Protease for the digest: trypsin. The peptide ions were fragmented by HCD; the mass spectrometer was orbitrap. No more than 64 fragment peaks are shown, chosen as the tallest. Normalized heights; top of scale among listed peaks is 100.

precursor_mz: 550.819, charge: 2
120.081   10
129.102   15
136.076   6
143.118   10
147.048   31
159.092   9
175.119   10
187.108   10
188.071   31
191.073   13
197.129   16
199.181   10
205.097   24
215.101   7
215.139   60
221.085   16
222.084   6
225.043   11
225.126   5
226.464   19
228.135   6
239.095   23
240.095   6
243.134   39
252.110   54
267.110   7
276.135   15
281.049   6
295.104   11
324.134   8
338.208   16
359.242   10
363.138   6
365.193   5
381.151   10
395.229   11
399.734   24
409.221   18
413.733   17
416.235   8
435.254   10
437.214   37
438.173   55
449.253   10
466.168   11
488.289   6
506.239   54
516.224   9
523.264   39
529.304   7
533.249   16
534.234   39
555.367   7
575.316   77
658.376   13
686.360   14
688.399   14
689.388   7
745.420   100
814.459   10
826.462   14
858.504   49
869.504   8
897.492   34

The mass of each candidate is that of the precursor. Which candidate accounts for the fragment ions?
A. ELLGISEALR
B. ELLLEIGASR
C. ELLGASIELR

Chosen: A (ELLGISEALR).

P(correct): 0.99
Fragment annotation:
175.119	y1
215.139	a2
225.126	b2-H2O
243.134	b2
338.208	b3-H2O
359.242	y3
395.229	b4-H2O
575.316	y5
688.399	y6
745.420	y7
858.504	y8